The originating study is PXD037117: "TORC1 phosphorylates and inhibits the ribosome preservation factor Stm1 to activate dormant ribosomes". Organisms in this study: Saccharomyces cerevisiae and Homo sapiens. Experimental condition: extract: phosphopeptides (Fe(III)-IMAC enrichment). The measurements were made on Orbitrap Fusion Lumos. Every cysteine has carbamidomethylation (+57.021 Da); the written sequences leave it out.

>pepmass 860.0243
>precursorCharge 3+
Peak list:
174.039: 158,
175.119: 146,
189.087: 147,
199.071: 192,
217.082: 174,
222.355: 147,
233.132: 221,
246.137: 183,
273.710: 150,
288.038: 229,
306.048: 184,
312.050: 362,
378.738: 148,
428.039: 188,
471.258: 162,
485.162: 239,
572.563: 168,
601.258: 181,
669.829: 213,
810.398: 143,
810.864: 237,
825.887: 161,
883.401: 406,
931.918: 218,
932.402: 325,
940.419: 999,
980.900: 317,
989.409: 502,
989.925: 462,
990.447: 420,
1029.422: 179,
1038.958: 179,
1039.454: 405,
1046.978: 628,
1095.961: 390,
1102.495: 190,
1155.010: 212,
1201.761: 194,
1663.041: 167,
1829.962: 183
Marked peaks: no ion series assigned
Plausible peptides: no confident match
Observed mass: 2577.051 Da